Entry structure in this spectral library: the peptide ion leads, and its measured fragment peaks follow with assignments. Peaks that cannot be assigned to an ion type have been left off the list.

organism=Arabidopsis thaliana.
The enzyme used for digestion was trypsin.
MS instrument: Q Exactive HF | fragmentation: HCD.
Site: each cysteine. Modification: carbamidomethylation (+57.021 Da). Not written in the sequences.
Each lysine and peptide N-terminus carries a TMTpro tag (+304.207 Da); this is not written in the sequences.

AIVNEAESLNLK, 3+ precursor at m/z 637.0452
#1 mz:102.055 | ab:35 | assignment:imm E
#2 mz:305.214 | ab:31 | assignment:intact tag
#3 mz:315.165 | ab:3 | assignment:int(SLN)
#4 mz:343.161 | ab:4 | assignment:int(VNE)
#5 mz:348.256 | ab:4 | assignment:a1
#6 mz:376.251 | ab:28 | assignment:b1
#7 mz:451.319 | ab:100 | assignment:y1
#8 mz:461.338 | ab:4 | assignment:a2
#9 mz:489.335 | ab:70 | assignment:b2
#10 mz:560.408 | ab:3 | assignment:a3
#11 mz:564.403 | ab:27 | assignment:y2
#12 mz:588.403 | ab:66 | assignment:b3
#13 mz:661.420 | ab:12 | assignment:y3-17
#14 mz:678.446 | ab:29 | assignment:y3
#15 mz:702.445 | ab:47 | assignment:b4
#16 mz:791.534 | ab:3 | assignment:y4
#17 mz:803.494 | ab:4 | assignment:a5
#18 mz:814.463 | ab:5 | assignment:b5-17
#19 mz:831.488 | ab:28 | assignment:b5
#20 mz:878.562 | ab:4 | assignment:y5
#21 mz:902.525 | ab:9 | assignment:b6
#22 mz:1031.565 | ab:5 | assignment:b7
#23 mz:1100.587 | ab:8 | assignment:b8-18
Assignment confidence: confident, 99%

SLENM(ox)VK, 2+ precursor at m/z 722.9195
#1 mz:305.214 | ab:18 | assignment:intact tag
#2 mz:364.252 | ab:5 | assignment:a1
#3 mz:392.246 | ab:25 | assignment:b1
#4 mz:451.320 | ab:43 | assignment:y1
#5 mz:477.336 | ab:5 | assignment:a2
#6 mz:487.319 | ab:3 | assignment:b2-18
#7 mz:505.331 | ab:13 | assignment:b2
#8 mz:533.360 | ab:2 | assignment:y2-17
#9 mz:550.389 | ab:15 | assignment:y2
#10 mz:606.377 | ab:5 | assignment:a3
#11 mz:633.426 | ab:11 | assignment:y3-64
#12 mz:634.373 | ab:23 | assignment:b3
#13 mz:690.920 | ab:100 | assignment:p-64^2+
#14 mz:697.422 | ab:3 | assignment:y3
#15 mz:713.916 | ab:2 | assignment:p-18^2+
#16 mz:720.422 | ab:11 | assignment:a4
#17 mz:747.471 | ab:12 | assignment:y4-64
#18 mz:748.414 | ab:22 | assignment:b4
#19 mz:811.468 | ab:4 | assignment:y4
#20 mz:831.453 | ab:16 | assignment:b5-64
#21 mz:876.510 | ab:22 | assignment:y5-64
#22 mz:895.451 | ab:7 | assignment:b5
#23 mz:922.504 | ab:1 | assignment:y5-18
#24 mz:930.521 | ab:12 | assignment:b6-64
#25 mz:940.509 | ab:2 | assignment:y5
#26 mz:966.529 | ab:1 | assignment:a6
#27 mz:989.598 | ab:5 | assignment:y6-64
#28 mz:994.520 | ab:6 | assignment:b6
#29 mz:1053.595 | ab:2 | assignment:y6
Assignment confidence: confident, 99%

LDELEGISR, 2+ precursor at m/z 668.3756
#1 mz:102.055 | ab:52 | assignment:imm E
#2 mz:112.087 | ab:18 | assignment:imm R-17
#3 mz:157.108 | ab:7 | assignment:y1-18
#4 mz:158.093 | ab:22 | assignment:y1-17
#5 mz:175.119 | ab:95 | assignment:y1
#6 mz:245.125 | ab:23 | assignment:y2-17
#7 mz:262.152 | ab:14 | assignment:y2
#8 mz:300.154 | ab:9 | assignment:int(LEG)
#9 mz:305.214 | ab:28 | assignment:intact tag
#10 mz:358.160 | ab:8 | assignment:int(DEL)
#11 mz:390.302 | ab:7 | assignment:a1
#12 mz:415.228 | ab:9 | assignment:y4-17
#13 mz:418.298 | ab:18 | assignment:b1
#14 mz:432.256 | ab:90 | assignment:y4
#15 mz:487.201 | ab:7 | assignment:int(DELE)
#16 mz:533.325 | ab:29 | assignment:b2
#17 mz:561.297 | ab:10 | assignment:y5
#18 mz:659.369 | ab:10 | assignment:p-18^2+
#19 mz:662.367 | ab:38 | assignment:b3
#20 mz:674.382 | ab:42 | assignment:y6
#21 mz:785.416 | ab:12 | assignment:y7-18
#22 mz:803.425 | ab:100 | assignment:y7
#23 mz:904.496 | ab:17 | assignment:b5
#24 mz:918.452 | ab:24 | assignment:y8
#25 mz:961.516 | ab:37 | assignment:b6
Assignment confidence: confident, 99%

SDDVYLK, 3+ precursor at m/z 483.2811
#1 mz:136.076 | ab:100 | assignment:imm Y
#2 mz:305.214 | ab:8 | assignment:intact tag
#3 mz:392.247 | ab:3 | assignment:b1
#4 mz:451.320 | ab:63 | assignment:y1
#5 mz:507.274 | ab:9 | assignment:b2
#6 mz:564.404 | ab:23 | assignment:y2
#7 mz:622.300 | ab:88 | assignment:b3
#8 mz:693.374 | ab:7 | assignment:a4
#9 mz:721.369 | ab:28 | assignment:b4
#10 mz:727.468 | ab:4 | assignment:y3
#11 mz:856.438 | ab:3 | assignment:a5
#12 mz:884.432 | ab:5 | assignment:b5
Assignment confidence: confident, 99%

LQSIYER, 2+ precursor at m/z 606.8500
#1 mz:101.071 | ab:5 | assignment:imm Q
#2 mz:102.056 | ab:4 | assignment:imm E
#3 mz:112.087 | ab:13 | assignment:imm R-17
#4 mz:136.076 | ab:56 | assignment:imm Y
#5 mz:157.109 | ab:4 | assignment:y1-18
#6 mz:158.093 | ab:14 | assignment:y1-17
#7 mz:175.119 | ab:100 | assignment:y1
#8 mz:287.135 | ab:9 | assignment:y2-17
#9 mz:304.161 | ab:7 | assignment:y2
#10 mz:305.214 | ab:13 | assignment:intact tag
#11 mz:311.172 | ab:8 | assignment:int(QSI-18)
#12 mz:329.181 | ab:7 | assignment:int(QSI)
#13 mz:390.304 | ab:9 | assignment:a1
#14 mz:418.298 | ab:21 | assignment:b1
#15 mz:450.198 | ab:13 | assignment:y3-17
#16 mz:467.225 | ab:10 | assignment:y3
#17 mz:492.242 | ab:2 | assignment:int(QSIY)
#18 mz:546.357 | ab:16 | assignment:b2
#19 mz:580.309 | ab:6 | assignment:y4
#20 mz:615.378 | ab:13 | assignment:b3-18
#21 mz:633.389 | ab:37 | assignment:b3
#22 mz:667.341 | ab:10 | assignment:y5
#23 mz:718.478 | ab:8 | assignment:a4
#24 mz:728.462 | ab:6 | assignment:b4-18
#25 mz:746.473 | ab:16 | assignment:b4
#26 mz:778.375 | ab:5 | assignment:y6-17
#27 mz:795.407 | ab:16 | assignment:y6
#28 mz:909.538 | ab:3 | assignment:b5
Assignment confidence: confident, 99%